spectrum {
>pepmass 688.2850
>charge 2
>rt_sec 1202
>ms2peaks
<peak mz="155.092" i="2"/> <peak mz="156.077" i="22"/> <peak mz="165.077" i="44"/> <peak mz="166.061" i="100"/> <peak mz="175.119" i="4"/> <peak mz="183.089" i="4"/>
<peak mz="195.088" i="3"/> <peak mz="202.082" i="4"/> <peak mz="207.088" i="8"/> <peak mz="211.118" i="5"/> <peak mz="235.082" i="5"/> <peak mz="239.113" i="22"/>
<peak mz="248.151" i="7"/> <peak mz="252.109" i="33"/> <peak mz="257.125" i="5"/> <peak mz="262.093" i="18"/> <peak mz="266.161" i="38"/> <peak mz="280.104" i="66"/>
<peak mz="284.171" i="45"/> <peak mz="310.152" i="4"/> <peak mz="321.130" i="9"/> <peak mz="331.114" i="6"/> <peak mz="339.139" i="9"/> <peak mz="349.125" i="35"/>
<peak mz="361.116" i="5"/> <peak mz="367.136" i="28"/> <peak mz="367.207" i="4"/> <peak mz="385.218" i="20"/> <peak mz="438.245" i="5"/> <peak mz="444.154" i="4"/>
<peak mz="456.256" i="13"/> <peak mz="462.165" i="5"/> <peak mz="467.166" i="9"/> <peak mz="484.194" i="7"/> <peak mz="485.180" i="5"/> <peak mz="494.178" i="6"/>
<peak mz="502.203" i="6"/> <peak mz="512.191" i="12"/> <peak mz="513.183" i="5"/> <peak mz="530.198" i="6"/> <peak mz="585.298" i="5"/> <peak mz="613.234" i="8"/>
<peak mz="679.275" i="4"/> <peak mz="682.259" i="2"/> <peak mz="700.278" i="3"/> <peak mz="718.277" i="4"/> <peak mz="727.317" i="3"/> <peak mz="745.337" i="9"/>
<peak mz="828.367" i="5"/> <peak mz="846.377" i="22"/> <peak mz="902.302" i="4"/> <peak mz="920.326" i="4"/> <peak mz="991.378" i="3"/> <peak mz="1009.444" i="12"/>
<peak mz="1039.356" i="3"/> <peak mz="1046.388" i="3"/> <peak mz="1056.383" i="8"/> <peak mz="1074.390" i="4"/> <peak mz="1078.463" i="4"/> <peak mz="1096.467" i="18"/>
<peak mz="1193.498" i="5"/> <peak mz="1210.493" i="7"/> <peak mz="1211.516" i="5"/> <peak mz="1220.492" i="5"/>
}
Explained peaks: {"284.171": "y_2", "385.218": "y_3", "456.256": "y_4", "585.298": "y_5", "745.337": "y_6", "846.377": "y_7", "1009.444": "y_8", "1096.467": "y_9", "166.061": "b_1", "280.104": "b_2", "367.136": "b_3", "530.198": "b_4", "920.326": "b_7", "266.161": "y_2-H2O", "367.207": "y_3-H2O", "438.245": "y_4-H2O", "727.317": "y_6-H2O", "828.367": "y_7-H2O", "1078.463": "y_9-H2O", "1193.498": "y_10-NH3", "262.093": "b_2-H2O", "349.125": "b_3-H2O", "512.191": "b_4-H2O", "613.234": "b_5-H2O", "902.302": "b_7-H2O", "1074.390": "b_9-H2O", "252.109": "a_2", "339.139": "a_3", "502.203": "a_4", "679.275": "precursor-H2O^2", "202.082": "internal NS", "211.118": "internal TH-CO", "239.113": "internal TH", "310.152": "internal ATH", "361.116": "internal C[+57.0215]EA", "462.165": "internal TC[+57.0215]EA"}
Putative peptide: [+27.9949]-HNSYTC[+57.0215]EATHK
Probability: 0.90
Chemical formula: C56H82N18O21S
Calculated mass: 1374.5623 Da
Precursor mass error: -5.0 ppm
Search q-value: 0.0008
Neutral mass: 1374.555 Da
Order not fixed by the main ion series: H10-K11

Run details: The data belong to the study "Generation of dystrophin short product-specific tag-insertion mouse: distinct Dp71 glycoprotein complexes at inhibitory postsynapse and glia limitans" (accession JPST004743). Taxon: Mus musculus. The digest was prepared with trypsin. Spectra from Q Exactive, fragmentation method HCD.